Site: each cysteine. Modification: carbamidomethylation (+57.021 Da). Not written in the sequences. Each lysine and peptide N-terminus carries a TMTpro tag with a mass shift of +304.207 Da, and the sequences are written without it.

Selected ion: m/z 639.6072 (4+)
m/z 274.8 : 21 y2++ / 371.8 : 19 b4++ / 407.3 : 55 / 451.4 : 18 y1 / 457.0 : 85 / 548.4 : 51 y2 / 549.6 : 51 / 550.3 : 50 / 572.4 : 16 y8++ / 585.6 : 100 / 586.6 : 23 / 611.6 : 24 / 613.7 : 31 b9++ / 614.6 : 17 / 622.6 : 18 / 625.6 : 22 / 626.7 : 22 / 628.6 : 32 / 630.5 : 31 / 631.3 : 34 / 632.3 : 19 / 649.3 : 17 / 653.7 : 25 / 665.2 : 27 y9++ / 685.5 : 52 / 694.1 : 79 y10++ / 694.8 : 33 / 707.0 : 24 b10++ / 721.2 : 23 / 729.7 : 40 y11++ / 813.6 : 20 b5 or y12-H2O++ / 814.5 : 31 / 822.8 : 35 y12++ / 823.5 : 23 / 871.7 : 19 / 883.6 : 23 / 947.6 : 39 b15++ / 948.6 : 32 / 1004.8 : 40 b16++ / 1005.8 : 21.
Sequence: IPVQAVWAGWGHASENPK
Match confidence: 99%
Mods: only the fixed ones; Precursor error: +2.2 ppm; Share of listed intensity explained: 34%; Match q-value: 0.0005; Order taken from the database: I1-Q4, A5-V6, G11-E15

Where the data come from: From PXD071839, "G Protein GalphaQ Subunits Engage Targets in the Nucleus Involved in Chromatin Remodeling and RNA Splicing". Source species: Homo sapiens. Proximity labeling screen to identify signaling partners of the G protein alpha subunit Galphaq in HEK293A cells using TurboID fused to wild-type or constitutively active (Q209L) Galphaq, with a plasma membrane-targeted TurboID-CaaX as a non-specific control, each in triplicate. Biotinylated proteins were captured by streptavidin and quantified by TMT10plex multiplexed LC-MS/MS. Sample conditions: strain: HEK293A; material: cells; extract: streptavidin pulldown of biotinylated proteins; multiplexed conditions: Galphaq(Q209L)-TurboID, Galphaq(wild type)-TurboID, TurboID-CaaX control. The enzyme used for digestion was trypsin. Spectra from Orbitrap Fusion, fragmentation method CID. Fragment m/z values are accurate only to about 0.5.